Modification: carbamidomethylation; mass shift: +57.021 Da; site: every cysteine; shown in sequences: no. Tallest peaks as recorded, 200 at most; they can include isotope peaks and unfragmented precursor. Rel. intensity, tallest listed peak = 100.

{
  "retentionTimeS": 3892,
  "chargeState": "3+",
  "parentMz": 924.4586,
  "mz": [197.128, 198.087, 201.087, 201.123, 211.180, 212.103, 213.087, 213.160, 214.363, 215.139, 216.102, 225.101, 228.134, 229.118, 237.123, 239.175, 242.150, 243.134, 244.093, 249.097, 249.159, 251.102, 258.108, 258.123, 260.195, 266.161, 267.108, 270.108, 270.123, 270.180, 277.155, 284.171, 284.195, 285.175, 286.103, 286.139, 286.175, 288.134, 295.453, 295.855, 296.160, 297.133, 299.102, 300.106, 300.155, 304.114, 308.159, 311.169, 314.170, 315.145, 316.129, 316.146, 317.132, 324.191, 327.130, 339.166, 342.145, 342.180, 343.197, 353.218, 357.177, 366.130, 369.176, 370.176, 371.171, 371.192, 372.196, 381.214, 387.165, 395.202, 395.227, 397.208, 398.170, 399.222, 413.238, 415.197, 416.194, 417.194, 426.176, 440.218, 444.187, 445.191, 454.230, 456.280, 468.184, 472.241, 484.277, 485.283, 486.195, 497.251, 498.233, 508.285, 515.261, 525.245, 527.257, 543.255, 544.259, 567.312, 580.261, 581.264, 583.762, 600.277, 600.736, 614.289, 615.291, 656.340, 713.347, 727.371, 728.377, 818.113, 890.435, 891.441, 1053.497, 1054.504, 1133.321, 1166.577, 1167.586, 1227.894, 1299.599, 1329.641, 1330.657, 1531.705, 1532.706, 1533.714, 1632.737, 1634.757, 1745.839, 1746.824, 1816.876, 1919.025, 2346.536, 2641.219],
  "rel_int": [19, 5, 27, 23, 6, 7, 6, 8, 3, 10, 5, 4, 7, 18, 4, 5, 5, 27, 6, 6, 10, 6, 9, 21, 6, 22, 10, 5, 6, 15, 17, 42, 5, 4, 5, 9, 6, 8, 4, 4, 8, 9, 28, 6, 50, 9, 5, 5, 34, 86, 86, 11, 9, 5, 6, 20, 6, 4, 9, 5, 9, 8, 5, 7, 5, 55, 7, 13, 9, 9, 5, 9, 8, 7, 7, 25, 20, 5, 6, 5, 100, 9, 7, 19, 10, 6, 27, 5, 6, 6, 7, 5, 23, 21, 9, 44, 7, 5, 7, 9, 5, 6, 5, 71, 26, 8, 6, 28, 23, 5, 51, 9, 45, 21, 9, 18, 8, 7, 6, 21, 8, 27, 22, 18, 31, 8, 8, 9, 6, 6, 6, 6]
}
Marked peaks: 284.17: y2 +HK, 527.26: y4 +NE, 614.29: y5 +S, 727.37: y6 +I, 890.44: y7 +Y, 1053.50: y8 +Y, 1166.58: y9 +L, 1329.64: y10 +Y, 1531.71: y12 +SD, 1632.74: y13 +T, 1745.84: y14 +L, 1816.88: y15 +A, 315.15: b3 +GAW, 444.19: b4 +E, 543.26: b5 +V, 656.34: b6 +I, 266.16: y2-H2O, 395.20: y3-H2O, 297.13: b3-H2O, 426.18: b4-H2O, 525.25: b5-H2O, 416.19: a4, 515.26: a5, 270.18: int VIG, 284.20: int IGI, 286.10: int TSD-H2O, 286.18: int ALT, 296.16: int IEA-H2O, 300.16: int GIE, 304.11: int TSD, 314.17: int IEA, 366.13: int SDY, 371.19: int GIEA, 387.17: int AWE, 399.22: int EVIG, 413.24: int IGIE, 415.20: int WEV, 417.19: int LTSD, 440.22: int YLY, 468.18: int SNEH, 285.18: y2 13C, 316.15: b3 13C, 372.20: int GIEA 13C, 445.19: b4 13C, 544.26: b5 13C, 615.29: y5 13C, 728.38: y6 13C, 891.44: y7 13C, 1054.50: y8 13C, 1167.59: y9 13C, 1532.71: y12 13C, 1533.71: y12 13C2
Leading candidate: GAWEVIGIEALTSDYLYYISNEHK
Assignment confidence: 0.99
Other contenders: -
Mods: none
Mass error: +1.8 ppm
Cleavages seen: 16 of 23
Neutral mass: 2770.354 Da
Order not fixed by the main ion series: G1-W3, G7-E9, S13-D14, N21-E22, H23-K24

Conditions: Enzyme used for proteolysis: trypsin. Peptides were fragmented with HCD and the spectra were recorded on Q Exactive.